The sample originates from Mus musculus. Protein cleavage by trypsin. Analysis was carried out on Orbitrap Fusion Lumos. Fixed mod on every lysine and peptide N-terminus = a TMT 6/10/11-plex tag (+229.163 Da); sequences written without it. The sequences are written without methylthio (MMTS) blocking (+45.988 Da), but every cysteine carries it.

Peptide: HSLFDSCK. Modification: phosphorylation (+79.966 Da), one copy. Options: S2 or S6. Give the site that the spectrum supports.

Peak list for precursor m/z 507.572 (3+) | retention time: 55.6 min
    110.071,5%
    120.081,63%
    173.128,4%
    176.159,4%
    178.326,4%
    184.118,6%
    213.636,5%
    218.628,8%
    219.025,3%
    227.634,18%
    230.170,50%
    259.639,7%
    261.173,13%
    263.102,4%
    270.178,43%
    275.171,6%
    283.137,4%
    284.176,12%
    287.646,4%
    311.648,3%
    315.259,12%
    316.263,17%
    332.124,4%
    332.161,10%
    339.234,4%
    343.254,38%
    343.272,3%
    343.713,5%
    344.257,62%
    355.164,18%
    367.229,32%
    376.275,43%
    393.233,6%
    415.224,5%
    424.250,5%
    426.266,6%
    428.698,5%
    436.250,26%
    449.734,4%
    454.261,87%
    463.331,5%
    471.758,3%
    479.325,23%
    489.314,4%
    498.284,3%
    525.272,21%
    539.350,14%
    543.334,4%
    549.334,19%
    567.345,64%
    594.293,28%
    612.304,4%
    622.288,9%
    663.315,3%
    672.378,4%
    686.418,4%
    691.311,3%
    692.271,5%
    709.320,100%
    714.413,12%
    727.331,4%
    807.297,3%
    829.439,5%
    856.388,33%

A modification at S6 accounts for b2(2+) at 227.634, b2 at 454.261 and b3 at 567.345, whereas one at S2 does not. The site turns out to be S6: HSLFDS[Phospho]CK.

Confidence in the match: almost certain, 99%
Annotated peaks: imm. H at 110.071, imm. F at 120.081, b1(2+) at 184.118, b2-18(2+) at 218.628, b2(2+) at 227.634, intact tag at 230.170, internal FD at 263.102, b3-18(2+) at 275.171, b3(2+) at 284.176, a1 at 339.234, y4-98(2+) at 355.164, b1 at 367.229, y1 at 376.275, b5(2+) at 415.224, a2 at 426.266, y5-98(2+) at 428.698, b2-18 at 436.250, b6-98(2+) at 449.734, b2 at 454.261, y2 at 525.272, a3 at 539.350, b3-18 at 549.334, b3 at 567.345, y3-98 at 594.293, a4 at 686.418, y3 at 692.271, y4-98 at 709.320, b4 at 714.413, y4 at 807.297, b5 at 829.439, y5-98 at 856.388